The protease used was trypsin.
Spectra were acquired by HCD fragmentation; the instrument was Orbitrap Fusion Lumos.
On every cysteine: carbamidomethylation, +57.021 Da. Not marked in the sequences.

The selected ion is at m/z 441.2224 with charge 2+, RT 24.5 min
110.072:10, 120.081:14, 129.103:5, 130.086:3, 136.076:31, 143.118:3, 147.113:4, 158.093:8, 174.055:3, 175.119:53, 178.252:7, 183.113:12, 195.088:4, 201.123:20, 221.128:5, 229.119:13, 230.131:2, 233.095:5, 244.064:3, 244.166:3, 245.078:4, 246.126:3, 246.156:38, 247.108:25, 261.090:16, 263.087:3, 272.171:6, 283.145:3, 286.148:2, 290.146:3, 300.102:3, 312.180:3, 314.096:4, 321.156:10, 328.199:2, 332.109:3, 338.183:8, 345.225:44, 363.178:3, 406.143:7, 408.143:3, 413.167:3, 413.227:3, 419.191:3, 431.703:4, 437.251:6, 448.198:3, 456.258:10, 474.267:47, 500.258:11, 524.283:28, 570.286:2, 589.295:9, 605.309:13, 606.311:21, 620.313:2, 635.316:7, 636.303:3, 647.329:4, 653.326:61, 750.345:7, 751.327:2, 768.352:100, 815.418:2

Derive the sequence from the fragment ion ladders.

Neutral mass 880.430 Da (precursor m/z 441.2224, 2+).

Here is the y series, read from the C-terminus and starting from water plus a proton (19.018):
y1 175.119: +156.101 = R
y2 338.183: +163.064 = Y
y3 437.251: +99.068 = V
y4 524.283: +87.032 = S
y5 653.326: +129.043 = E
y6 768.352: +115.026 = D
Gap from the last y ion to MH+: 113.09 = L/I

The peptide assignment is IDESVYR, for which the calculated mass is 880.429 Da. The ladders do not distinguish L from I.

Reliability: 99%
Assigned peaks: 175.119 y1; 338.183 y2; 437.251 y3; 524.283 y4; 653.326 y5; 768.352 y6; 229.119 b2; 158.093 y1-NH3; 321.156 y2-NH3; 635.316 y5-H2O; 636.303 y5-NH3; 750.345 y6-H2O; 751.327 y6-NH3; 201.123 a2; 245.078 internal DE; 314.096 internal DES-H2O; 332.109 internal DES; 136.076 imm. Y
Likely interfering peptide: YFHGPAFSTHR, 3+, precursor 440.55. Ions: 312.180 y2; 413.227 y3; 448.198 b3; 500.258 y4; 647.329 y5; 815.418 y7